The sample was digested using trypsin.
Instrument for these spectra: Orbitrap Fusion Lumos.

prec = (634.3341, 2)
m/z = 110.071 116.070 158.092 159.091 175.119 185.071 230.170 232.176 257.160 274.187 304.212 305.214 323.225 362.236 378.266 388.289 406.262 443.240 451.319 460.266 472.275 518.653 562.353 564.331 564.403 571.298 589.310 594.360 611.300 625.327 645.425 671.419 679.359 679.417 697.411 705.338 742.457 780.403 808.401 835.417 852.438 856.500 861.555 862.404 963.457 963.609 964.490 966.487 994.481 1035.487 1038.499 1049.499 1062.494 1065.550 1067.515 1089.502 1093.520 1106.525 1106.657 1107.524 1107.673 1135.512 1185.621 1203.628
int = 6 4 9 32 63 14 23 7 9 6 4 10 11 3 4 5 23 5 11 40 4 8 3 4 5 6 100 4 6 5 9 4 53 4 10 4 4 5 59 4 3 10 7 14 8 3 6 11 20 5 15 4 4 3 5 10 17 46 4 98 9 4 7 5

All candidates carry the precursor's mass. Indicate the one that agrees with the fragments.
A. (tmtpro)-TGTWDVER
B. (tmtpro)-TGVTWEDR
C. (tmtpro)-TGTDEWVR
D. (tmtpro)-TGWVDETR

Select C ((tmtpro)-TGTDEWVR).

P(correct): 99%
Peak identities: 158.092 y1-NH3 | 159.091 imm(W) | 175.119 y1 | 257.160 y2-NH3 | 274.187 y2 | 305.214 intact tag | 378.266 a1 | 406.262 b1 | 443.240 y3-NH3 | 460.266 y3 | 564.331 b3 | 571.298 y4-H2O | 589.310 y4 | 625.327 p-H2O²⁺ | 679.359 b4 | 780.403 a5 | 808.401 b5 | 862.404 y7 | 966.487 a6 | 994.481 b6